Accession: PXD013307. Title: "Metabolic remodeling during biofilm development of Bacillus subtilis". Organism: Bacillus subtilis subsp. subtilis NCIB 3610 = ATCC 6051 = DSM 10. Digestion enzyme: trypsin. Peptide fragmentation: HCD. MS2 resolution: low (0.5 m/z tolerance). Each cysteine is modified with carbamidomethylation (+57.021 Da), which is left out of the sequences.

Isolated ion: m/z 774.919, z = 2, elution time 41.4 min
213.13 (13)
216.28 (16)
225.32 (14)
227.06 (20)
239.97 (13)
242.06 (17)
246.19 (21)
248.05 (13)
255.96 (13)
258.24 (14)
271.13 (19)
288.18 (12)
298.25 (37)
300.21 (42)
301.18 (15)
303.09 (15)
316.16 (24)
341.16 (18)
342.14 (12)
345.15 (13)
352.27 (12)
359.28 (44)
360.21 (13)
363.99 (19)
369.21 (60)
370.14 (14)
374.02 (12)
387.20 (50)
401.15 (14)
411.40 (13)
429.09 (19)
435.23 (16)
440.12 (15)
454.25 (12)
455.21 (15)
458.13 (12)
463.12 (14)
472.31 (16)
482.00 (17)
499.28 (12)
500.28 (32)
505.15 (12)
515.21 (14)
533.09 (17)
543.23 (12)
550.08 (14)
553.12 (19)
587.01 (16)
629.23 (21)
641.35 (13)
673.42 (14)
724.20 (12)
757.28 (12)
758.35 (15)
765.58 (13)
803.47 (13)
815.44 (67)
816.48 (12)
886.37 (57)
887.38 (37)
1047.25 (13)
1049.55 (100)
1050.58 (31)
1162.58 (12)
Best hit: AIDSLYAGENGVLVK, 0.99
PTMs: none
Chemical formula: C69H113N17O23
Monoisotopic mass: 1547.8195 Da
Identified fragments:
213.13 (13) n/a
216.28 (16) n/a
225.32 (14) n/a
227.06 (20) n/a
239.97 (13) n/a
242.06 (17) n/a
246.19 (21) y2
248.05 (13) n/a
255.96 (13) n/a
258.24 (14) n/a
271.13 (19) n/a
288.18 (12) n/a
298.25 (37) n/a
300.21 (42) b3
301.18 (15) n/a
303.09 (15) n/a
316.16 (24) n/a
341.16 (18) n/a
342.14 (12) n/a
345.15 (13) n/a
352.27 (12) n/a
359.28 (44) y3
360.21 (13) y3 isotope
363.99 (19) n/a
369.21 (60) b4-H2O
370.14 (14) b4-H2O isotope
374.02 (12) n/a
387.20 (50) b4
401.15 (14) n/a
411.40 (13) n/a
429.09 (19) n/a
435.23 (16) n/a
440.12 (15) n/a
454.25 (12) n/a
455.21 (15) n/a
458.13 (12) n/a
463.12 (14) n/a
472.31 (16) a5
482.00 (17) n/a
499.28 (12) n/a
500.28 (32) b5
505.15 (12) n/a
515.21 (14) n/a
533.09 (17) n/a
543.23 (12) n/a
550.08 (14) n/a
553.12 (19) n/a
587.01 (16) n/a
629.23 (21) n/a
641.35 (13) n/a
673.42 (14) n/a
724.20 (12) n/a
757.28 (12) n/a
758.35 (15) y7
765.58 (13) n/a
803.47 (13) n/a
815.44 (67) y8
816.48 (12) y8 isotope
886.37 (57) y9
887.38 (37) y9 isotope
1047.25 (13) n/a
1049.55 (100) y10
1050.58 (31) y10 isotope
1162.58 (12) y11